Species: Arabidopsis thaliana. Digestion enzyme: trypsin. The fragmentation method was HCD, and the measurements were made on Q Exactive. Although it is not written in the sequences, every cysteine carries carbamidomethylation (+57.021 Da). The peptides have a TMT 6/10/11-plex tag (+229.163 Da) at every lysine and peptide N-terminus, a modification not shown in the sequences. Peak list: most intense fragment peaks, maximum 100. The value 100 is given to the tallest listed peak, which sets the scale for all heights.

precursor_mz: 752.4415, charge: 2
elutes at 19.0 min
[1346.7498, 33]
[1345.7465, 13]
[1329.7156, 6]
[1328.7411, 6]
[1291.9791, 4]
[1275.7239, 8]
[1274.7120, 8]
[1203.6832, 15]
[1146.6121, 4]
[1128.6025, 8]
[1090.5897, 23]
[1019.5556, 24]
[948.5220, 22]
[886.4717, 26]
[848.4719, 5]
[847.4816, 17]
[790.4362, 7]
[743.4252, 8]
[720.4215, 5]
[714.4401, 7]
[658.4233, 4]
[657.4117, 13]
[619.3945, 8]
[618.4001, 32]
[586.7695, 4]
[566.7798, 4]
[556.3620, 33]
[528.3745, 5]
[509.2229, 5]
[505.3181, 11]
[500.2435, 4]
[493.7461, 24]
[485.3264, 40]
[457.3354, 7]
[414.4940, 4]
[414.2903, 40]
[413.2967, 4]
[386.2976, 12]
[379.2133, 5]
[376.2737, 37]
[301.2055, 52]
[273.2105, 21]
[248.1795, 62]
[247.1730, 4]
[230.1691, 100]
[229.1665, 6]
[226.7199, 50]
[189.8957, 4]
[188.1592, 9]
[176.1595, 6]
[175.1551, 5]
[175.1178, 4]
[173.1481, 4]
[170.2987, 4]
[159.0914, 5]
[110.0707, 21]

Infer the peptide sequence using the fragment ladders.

Precursor at m/z 752.4415 and 2+, hence neutral mass 1502.868 Da.

y series from the C-terminal end, starting value H2O + H+ (19.018):
y1 376.2737: +357.2559 = K(+229.16)
y2 505.3181: +129.0444 = E
y3 618.4001: +113.0820 = L/I
y5 790.4362: +172.0361 = a gap consistent with D + G
y7 948.5220: +158.0858 = a gap consistent with A + S, or G + T
y8 1019.5556: +71.0336 = A
y9 1090.5897: +71.0341 = A
y10 1203.6832: +113.0935 = L/I
Delta mass, final y ion to intact peptide (MH+): 300.19 = A with the terminal +229.16

Reading the b ions from the N-terminus, with a proton (1.007) as the start:
b1 301.2055: +300.1982 = A with the terminal +229.16
b2 414.2903: +113.0848 = L/I
b3 485.3264: +71.0361 = A
b4 556.3620: +71.0356 = A
b5 657.4117: +101.0497 = T
b6 714.4401: +57.0284 = G
b8 886.4717: +172.0316 = a gap consistent with D + G
b10 1128.6025: +242.1308 = a gap consistent with E + L/I
From the end of the b ladder to the whole peptide (MH+, less water): 357.26 = K(+229.16)

Result: ALAATG{172.0316}LEK, incomplete where a mass is shown. L stands for leucine or isoleucine, which have the same mass.

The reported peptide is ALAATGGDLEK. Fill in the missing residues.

Gap 172.0316 -> GD (172.048)
Peptide mass: 1502.871 Da (calculated).

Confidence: 99%
Fragment ions: 230.1691 cleaved tag | 301.2055 b1+ | 414.2903 b2+ | 485.3264 b3+ | 376.2737 y1+ | 556.3620 b4+ | 618.4001 y3+ | 886.4717 b8+ | 1019.5556 y8+ | 1090.5897 y9+ | 948.5220 y7+ | 273.2105 a1+ | 847.4816 y6+ | 1203.6832 y10+ | 657.4117 b5+ | 386.2976 a2+ | 505.3181 y2+ | 743.4252 precursor-H2O++ | 619.3945 y3+ isotope | 1128.6025 b10+ | 714.4401 b6+ | 457.3354 a3+ | 790.4362 y5+ | 848.4719 y6+ isotope | 528.3745 a4+ | 658.4233 b5+ isotope